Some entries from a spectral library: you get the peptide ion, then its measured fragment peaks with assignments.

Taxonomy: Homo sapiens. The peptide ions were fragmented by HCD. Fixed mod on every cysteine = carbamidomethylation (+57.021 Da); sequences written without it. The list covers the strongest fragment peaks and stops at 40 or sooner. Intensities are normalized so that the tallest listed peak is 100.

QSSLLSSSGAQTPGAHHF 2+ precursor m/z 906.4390
110.072 7 H immonium
129.102 6
147.113 6
169.135 8
198.089 6 b2-H2O
199.072 5 b2-NH3
201.124 6 int SL
216.099 28 b2
281.400 7
285.121 17 b3-H2O
300.139 11
303.134 7 b3
353.182 9
361.245 13
371.196 12
395.779 8
398.207 30 b4-H2O
399.190 50 b4-NH3
401.244 10
440.210 10 y3
512.272 8 b5-NH3
609.183 8
642.800 9
646.264 10
665.313 100 y6
707.371 35
766.361 38 y7
767.375 10
888.424 9
897.434 50 parent-H2O++
965.460 12 y9
981.443 12
1022.486 16 y10
1109.508 37 y11
1110.497 14
1196.553 57 y12
1283.577 98 y13
1396.649 29 y14
1397.664 37 y14 iso1
1413.740 34
Assignment confidence: 99%

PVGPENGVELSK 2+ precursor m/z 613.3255
120.081 7
127.087 12 int GP-CO
129.103 41 y1-H2O
130.086 11 y1-NH3
147.113 17 y1
155.082 12 int GP
167.118 29
169.134 100 a2
171.150 12
195.114 7
197.129 31 b2
199.108 10 int PE-CO
201.124 4 int LS
204.134 4
216.135 8 y2-H2O
227.104 13 int PE
234.145 24 y2
235.119 10
254.150 14 b3
284.126 8 int GPE
339.204 3
341.148 7 int PEN
347.231 12 y3
357.070 9
360.225 4
398.168 8 int GPEN
474.268 10
476.272 18 y4
486.755 8 y9++
509.236 3
537.232 4
632.364 17 y6
666.273 4
746.405 18 y7
875.460 8
876.451 4
972.496 14 y9
1012.520 8
1029.521 68 y10
1128.590 8 y11
Assignment confidence: 99%

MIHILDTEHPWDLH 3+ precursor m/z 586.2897
110.072 100 H immonium
136.076 7
156.077 68 y1
172.116 14
175.120 8
217.138 41 a2
223.156 32
251.151 42 y2-H2O
269.162 41 y2
288.204 37
334.165 20 y5++
358.136 13
364.182 11 b3-H2O
382.192 48 b3
384.189 10 y3
399.167 35 int PWD
402.695 7 y6++
423.710 8
426.199 7
474.269 14
479.265 7 int HILD
495.277 11 b4
504.915 26 y12+++
505.249 32 y12+++ iso1
512.254 12 int PWDL
570.268 12 y4
596.269 11
622.790 24 y10-H2O++
631.797 14 y10++
667.322 47 y5
688.334 11 y11++
700.437 43
702.428 7
709.355 19
756.864 10 y12++
813.522 21
846.414 10
994.435 16
1107.514 14
1262.583 9 y10
Assignment confidence: 99%